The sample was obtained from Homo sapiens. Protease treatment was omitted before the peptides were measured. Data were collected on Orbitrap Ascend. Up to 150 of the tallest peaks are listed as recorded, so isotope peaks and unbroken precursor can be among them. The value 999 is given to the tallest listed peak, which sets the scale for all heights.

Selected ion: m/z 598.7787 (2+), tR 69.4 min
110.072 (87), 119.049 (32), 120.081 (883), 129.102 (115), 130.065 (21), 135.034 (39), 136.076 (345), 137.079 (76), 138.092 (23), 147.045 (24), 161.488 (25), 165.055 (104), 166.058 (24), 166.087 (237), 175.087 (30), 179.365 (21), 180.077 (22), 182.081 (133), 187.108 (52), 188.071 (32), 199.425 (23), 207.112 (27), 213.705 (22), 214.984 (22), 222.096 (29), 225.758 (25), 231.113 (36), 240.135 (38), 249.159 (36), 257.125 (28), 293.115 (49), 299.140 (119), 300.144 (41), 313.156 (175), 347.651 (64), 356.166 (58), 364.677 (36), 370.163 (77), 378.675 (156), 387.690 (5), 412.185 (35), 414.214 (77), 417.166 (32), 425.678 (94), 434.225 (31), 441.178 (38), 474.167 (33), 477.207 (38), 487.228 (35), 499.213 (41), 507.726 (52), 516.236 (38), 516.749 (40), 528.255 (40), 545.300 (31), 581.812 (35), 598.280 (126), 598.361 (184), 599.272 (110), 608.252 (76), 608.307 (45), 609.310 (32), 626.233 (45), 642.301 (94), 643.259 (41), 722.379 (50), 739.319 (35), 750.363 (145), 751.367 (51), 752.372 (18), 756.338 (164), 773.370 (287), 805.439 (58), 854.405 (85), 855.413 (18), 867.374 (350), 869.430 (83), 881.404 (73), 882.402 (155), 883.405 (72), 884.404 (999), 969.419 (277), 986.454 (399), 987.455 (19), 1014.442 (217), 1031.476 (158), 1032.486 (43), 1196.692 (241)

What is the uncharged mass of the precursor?
1195.543 Da, from (m/z − 1.00728) × 2.

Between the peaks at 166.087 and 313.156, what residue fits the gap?
The peaks are 147.069 apart, matching phenylalanine (F) with residue mass 147.068.

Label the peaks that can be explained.
* 166.09 = y1 +F
* 313.16 = y2 +F
* 414.21 = b3 +LYH
* 528.26 = b4 +N
* 642.30 = b5 +N
* 756.34 = b6 +N
* 378.68 = b6++
* 884.40 = b7 +Q
* 1031.48 = b8 +F
* 516.24 = b8++
* 739.32 = b6-NH3
* 370.16 = b6-NH3++
* 867.37 = b7-NH3
* 1014.44 = b8-NH3
* 507.73 = b8-NH3++
* 249.16 = a2
* 110.07 = Imm-H
* 120.08 = Imm-F
* 136.08 = Imm-Y
* 137.08 = Imm-Y isotope
* 1032.49 = b8 isotope

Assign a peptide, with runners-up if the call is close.
LYHNNNQFF
Assignment confidence: 99%

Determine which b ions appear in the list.
b3, b4, b5, b6, b7 and b8.

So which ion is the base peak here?
m/z 884.404, ion b7, the first 7 residues (LYHNNNQ), charge 1+.